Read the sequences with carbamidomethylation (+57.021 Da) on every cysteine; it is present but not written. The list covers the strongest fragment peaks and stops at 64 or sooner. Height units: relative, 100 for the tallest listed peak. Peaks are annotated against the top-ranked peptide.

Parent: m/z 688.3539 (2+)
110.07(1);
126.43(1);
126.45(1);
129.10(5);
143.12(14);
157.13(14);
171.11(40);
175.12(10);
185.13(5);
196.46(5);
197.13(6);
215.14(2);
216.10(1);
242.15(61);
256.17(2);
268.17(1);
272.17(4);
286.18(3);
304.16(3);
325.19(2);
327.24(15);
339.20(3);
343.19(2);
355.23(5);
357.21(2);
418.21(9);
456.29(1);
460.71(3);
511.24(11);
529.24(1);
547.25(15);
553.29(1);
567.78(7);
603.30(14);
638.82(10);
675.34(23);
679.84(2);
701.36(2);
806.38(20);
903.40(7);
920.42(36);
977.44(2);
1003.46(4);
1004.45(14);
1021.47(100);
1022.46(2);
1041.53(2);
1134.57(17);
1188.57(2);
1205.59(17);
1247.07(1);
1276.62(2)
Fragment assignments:
175.12  y1 +R
304.16  y2 +E
418.21  y3 +N
547.25  y4 +E
675.34  y5 +K
806.38  y6 +M
920.42  y7 +N
460.71  y7++
1021.47  y8 +T
511.24  y8++
1134.57  y9 +I
567.78  y9++
1205.59  y10 +A
603.30  y10++
1276.62  y11 +A
638.82  y11++
171.11  b2 +VA
242.15  b3 +A
355.23  b4 +I
456.29  b5 +T
701.36  b7 +NM
529.24  y4-H2O
903.40  y7-NH3
1003.46  y8-H2O
1004.45  y8-NH3
1188.57  y10-NH3
553.29  b6-NH3
143.12  a2
327.24  a4
679.84  prec-NH3++
157.13  int(AI-CO)
185.13  int(AI)
197.13  int(IT-H2O)
215.14  int(IT)
216.10  int(TN)
256.17  int(AAI)
268.17  int(AIT-H2O)
286.18  int(AIT)
357.21  int(AAIT)
Shortlist:
1. VAAITNMKENER [99%]
Formula: C56H98N18O20S
Theoretical neutral mass: 1374.6925 Da
Mass error: +0.5 ppm
Matched intensity: 94%
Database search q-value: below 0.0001
Protein match: Structural maintenance of chromosomes protein (SMACR_01999, A0A8S8ZS30)
Organism: Sordaria macrospora
Order taken from the database: none

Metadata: The biological material was derived from Sordaria macrospora. Conditions of this sample: strain: R19027 (wild type); genotype: wild type; genome: PRJNA391581; material: mycelium; time: 7 days; medium: BMM liquid medium; method: trypsin digestion, pH 8. Peptides were generated by digestion with trypsin.